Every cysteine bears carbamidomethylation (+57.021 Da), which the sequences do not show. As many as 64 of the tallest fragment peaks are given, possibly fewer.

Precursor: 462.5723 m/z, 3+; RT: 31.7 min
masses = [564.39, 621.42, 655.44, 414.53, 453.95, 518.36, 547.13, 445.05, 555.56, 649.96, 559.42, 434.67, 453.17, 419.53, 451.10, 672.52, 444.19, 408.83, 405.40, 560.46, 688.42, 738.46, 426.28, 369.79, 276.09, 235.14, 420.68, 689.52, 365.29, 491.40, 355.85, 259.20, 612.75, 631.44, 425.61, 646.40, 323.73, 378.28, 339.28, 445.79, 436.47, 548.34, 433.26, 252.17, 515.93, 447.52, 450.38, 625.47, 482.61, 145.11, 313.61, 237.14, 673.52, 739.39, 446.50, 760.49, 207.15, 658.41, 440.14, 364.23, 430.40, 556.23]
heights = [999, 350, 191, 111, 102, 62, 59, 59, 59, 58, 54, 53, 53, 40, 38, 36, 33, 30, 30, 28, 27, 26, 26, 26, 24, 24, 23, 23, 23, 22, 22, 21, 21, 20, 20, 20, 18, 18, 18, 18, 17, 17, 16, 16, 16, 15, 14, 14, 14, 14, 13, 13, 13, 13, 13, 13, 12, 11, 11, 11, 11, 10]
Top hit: SGNPNRELLEEK
Est. probability: 99%
Formula: C57H96N18O22 | Calculated mass: 1384.6947 Da | Precursor error: +0.3 ppm | Bonds covered: 7 of 11 | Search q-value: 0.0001 | Species: Staphylococcus aureus | Residues the ladder does not order: P4-E7, E11-K12
Annotated peaks:
- 276.09: y2
- 405.40: y3
- 518.36: y4
- 631.44: y5
- 564.39: y9++
- 621.42: y10++
- 414.53: y10+++
- 649.96: y11++
- 491.40: b9++

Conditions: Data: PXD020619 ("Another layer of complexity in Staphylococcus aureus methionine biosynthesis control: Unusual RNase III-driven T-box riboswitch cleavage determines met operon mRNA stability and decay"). The biological material was derived from Staphylococcus aureus subsp. aureus str. Newman. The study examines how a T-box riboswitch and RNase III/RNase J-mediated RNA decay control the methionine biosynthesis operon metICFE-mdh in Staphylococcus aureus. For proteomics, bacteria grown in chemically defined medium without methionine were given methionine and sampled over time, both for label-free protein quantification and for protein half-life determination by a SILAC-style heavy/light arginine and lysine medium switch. Protease: trypsin. Fragmentation by CID. Fragment m/z values are accurate only to about 0.5.